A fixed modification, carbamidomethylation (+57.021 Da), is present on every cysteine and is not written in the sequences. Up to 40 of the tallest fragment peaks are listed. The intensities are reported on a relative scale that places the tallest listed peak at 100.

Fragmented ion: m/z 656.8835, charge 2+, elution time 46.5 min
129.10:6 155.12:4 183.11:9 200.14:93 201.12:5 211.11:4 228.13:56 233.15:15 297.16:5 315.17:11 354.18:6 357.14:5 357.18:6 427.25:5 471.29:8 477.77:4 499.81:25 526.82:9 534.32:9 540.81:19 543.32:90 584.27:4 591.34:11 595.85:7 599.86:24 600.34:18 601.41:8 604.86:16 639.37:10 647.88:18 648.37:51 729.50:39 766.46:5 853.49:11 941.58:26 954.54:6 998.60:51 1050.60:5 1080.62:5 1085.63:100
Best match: NLSGPDKRLVTL 99%
Modifications: none; Intensity explained: 86%; Backbone bonds with an ion: 8 of 11; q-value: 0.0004; Termini: one end was not made by the enzyme; Stretches of unproven order: P5-D6, R8-V10
Fragment matches:
m/z 183.11: LS-H2O internal
m/z 200.14: a2
m/z 201.12: LS internal
m/z 211.11: b2-NH3
m/z 228.13: b2
m/z 233.15: y2
m/z 297.16: b3-H2O
m/z 315.17: b3
m/z 354.18: b4-H2O
m/z 357.14: SGPD internal
m/z 471.29: y8^2
m/z 499.81: y9^2
m/z 534.32: y10-H2O^2
m/z 540.81: b10^2
m/z 543.32: y10^2
m/z 584.27: b6
m/z 591.34: b11^2
m/z 599.86: y11^2
m/z 601.41: y5
m/z 647.88: precursor-H2O^2
m/z 648.37: precursor-NH3^2
m/z 729.50: y6
m/z 941.58: y8
m/z 998.60: y9
m/z 1080.62: b10
m/z 1085.63: y10

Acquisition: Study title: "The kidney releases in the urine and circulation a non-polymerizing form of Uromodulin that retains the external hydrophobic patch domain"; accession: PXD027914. This sample is of Homo sapiens origin. The sample: method: Orbitrap Fusion Lumos, chymotrypsin digest, EThcD. The peptides result from digestion with chymotrypsin. The data were collected using HCD fragmentation.